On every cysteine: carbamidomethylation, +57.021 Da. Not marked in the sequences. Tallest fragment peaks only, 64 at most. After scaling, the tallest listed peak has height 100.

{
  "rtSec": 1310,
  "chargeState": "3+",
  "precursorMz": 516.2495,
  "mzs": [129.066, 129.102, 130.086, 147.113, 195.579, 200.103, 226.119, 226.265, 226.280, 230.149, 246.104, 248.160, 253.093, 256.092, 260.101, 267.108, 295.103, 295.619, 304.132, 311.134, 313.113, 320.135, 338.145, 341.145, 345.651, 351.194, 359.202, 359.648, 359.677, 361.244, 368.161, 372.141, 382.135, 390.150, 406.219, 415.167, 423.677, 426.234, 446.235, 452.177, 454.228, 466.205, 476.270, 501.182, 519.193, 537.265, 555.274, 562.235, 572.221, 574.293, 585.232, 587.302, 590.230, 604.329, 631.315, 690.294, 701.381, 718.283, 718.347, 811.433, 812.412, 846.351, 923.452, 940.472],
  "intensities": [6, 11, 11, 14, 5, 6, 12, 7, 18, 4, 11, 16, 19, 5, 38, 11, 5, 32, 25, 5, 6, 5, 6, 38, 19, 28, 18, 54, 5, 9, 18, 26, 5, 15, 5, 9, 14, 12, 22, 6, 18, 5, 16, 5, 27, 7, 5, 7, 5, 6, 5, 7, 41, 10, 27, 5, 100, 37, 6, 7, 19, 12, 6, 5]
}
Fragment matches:
mz,ion
147.113,y1 +K
248.160,y2 +T
361.244,y3 +I
476.270,y4 +D
604.329,y5 +Q
701.381,y6 +P
351.194,y6^2+
253.093,b2 +HD
390.150,b3 +H
195.579,b3^2+
519.193,b4 +E
260.101,b4^2+
590.230,b5 +A
295.619,b5^2+
718.283,b6 +Q
359.648,b6^2+
846.351,b7 +Q
423.677,b7^2+
129.102,y1-18
130.086,y1-17
230.149,y2-18
587.302,y5-17
811.433,y7-18
812.412,y7-17
406.219,y7-18^2+
940.472,y8-17
372.141,b3-18
501.182,b4-18
572.221,b5-18
415.167,b7-17^2+
585.232,b10-17^2+
562.235,a5
690.294,a6
200.103,int. AQ
226.119,int. QP
267.108,int. HE
320.135,int. HEA-18
338.145,int. HEA
341.145,int. PQD
382.135,int. DHE
454.228,int. PQDI
466.205,int. HEAQ
555.274,int. PQDIT
Best match: HDHEAQQPQDITK (90%)
PTMs: none
Precursor mass error: +6.1 ppm
Bond coverage: 11 of 12
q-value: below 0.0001
Precursor neutral mass: 1545.727 Da
Residues the ladder does not order: H1-D2

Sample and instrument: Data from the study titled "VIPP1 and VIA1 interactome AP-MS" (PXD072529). Species in the dataset: Synechocystis sp. PCC 6803 and Chlamydomonas reinhardtii. Recorded for this sample: extract: co-immunoprecipitation eluate, in-gel trypsin digest. Proteolytic enzyme: trypsin. Peptide fragmentation: HCD.